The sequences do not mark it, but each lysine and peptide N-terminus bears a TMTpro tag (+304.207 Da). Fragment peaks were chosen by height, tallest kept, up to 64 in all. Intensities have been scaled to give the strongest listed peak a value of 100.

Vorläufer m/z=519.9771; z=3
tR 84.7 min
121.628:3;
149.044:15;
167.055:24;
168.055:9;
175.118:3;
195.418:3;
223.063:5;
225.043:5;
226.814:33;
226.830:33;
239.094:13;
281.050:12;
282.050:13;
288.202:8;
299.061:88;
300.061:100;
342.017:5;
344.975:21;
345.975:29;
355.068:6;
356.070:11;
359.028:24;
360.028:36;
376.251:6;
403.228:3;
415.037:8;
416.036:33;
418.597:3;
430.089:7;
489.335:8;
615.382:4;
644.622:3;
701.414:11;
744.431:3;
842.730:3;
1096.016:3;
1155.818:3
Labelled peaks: 701.414 -> b4; 489.335 -> b2; 288.202 -> y2; 376.251 -> b1; 615.382 -> y5; 403.228 -> y3; 175.118 -> y1
Proposed peptide: ALPDIEVIDLR
How sure: fairly high
Modified residues: only the fixed ones
Theoretical neutral mass: 1556.9098 Da
Precursor mass error: -0.2 ppm
Explained intensity: 7%
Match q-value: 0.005
Protein's organism: Bdellovibrio bacteriovorus
Measured neutral mass: 1556.909 Da
Residues whose order the peaks leave open: P3-D4, I5-E6, V7-I8

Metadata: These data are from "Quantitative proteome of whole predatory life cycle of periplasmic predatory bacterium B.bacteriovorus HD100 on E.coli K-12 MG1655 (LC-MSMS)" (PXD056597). Derived from Bdellovibrio bacteriovorus HD100. The sample: strain: HD100 and K-12 MG1655; material: cell pellet; genotype: wild type; medium: Ca/HEPES buffer. The proteins were cleaved with trypsin. The experiment used Orbitrap Fusion Lumos as its mass spectrometer.